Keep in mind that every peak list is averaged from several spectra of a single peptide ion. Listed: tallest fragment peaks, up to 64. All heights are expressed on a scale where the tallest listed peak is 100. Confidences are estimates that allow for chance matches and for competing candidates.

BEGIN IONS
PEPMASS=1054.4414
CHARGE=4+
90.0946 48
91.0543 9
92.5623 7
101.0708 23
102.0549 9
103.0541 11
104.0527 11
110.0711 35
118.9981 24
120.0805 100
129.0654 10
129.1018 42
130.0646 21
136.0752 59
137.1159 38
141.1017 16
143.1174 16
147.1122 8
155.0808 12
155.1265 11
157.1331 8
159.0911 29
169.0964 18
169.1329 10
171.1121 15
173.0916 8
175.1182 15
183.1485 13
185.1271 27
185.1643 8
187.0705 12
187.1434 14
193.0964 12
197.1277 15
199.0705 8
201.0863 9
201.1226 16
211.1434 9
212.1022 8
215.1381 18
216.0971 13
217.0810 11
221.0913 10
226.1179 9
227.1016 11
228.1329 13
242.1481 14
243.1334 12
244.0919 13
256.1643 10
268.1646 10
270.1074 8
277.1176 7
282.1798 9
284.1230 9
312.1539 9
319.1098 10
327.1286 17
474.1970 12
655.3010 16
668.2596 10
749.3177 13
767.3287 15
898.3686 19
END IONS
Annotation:
ion	m/z
y1 +K	147.1122
y6	655.3010
b6	668.2596
b7 +V	767.3287
b8 +M	898.3686
y1-H2O	129.1018
b7-H2O	749.3177
int GDP	270.1074
int PDN	327.1286
int PDNF	474.1970
imm. Q	101.0708
imm. E	102.0549
imm. M	104.0527
imm. H	110.0711
imm. F	120.0805
imm. Y	136.0752
imm. W	159.0911
Peptide candidates:
  DGEHQTVMMGWTGDNGDPDNFFATLFSCAASEQGSNYSK - 0.60

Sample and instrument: Sampled organism(s): Escherichia coli. Frag. method: HCD.